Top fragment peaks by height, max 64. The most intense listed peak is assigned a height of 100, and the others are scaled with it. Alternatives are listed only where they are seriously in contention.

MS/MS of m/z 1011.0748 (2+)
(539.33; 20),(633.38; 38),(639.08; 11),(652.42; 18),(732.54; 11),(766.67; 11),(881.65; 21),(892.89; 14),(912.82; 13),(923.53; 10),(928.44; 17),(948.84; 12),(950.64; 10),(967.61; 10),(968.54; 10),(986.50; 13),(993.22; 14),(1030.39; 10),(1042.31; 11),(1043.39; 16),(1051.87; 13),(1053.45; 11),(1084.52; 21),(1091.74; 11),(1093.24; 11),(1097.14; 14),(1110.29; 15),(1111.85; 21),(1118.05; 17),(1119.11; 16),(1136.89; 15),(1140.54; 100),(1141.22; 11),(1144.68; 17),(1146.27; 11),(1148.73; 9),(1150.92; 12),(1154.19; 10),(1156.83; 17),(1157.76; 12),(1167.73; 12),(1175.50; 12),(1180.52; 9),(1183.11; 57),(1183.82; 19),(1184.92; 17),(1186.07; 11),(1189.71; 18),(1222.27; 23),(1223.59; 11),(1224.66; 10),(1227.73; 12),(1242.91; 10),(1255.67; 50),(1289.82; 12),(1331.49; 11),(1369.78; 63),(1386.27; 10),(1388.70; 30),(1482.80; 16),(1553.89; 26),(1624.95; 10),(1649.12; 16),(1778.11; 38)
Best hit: GLLIAAINDPDPVVFLEPK [0.99]
Elemental formula: C95H153N21O27
Calculated mass: 2020.1245 Da
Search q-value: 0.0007
Source protein: Pyruvate dehydrogenase (pdhB, Q4AAL7)
Protein positions: 161-179
Assignments: 539.33 [b6]; 633.38 [y5]; 652.42 [b7]; 732.54 [y6]; 766.67 [b8]; 881.65 [b9]; 928.44 [y8]; 1043.39 [y9]; 1140.54 [y10]; 1255.67 [y11]; 1289.82 [b13]; 1369.78 [y12]; 1388.70 [b14]; 1482.80 [y13]; 1553.89 [y14]; 1624.95 [y15]; 1649.12 [b16]; 1778.11 [b17]

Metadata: Species in the dataset: Mesomycoplasma hyopneumoniae J and Mesomycoplasma hyopneumoniae 7448. Recorded for this sample: strain: 7448; treatment: control (no stress). Protease: trypsin. The measurements used LTQ Orbitrap Elite as the mass spectrometer and CID for fragmentation. Low-resolution MS/MS; allow 0.5 m/z on fragment masses.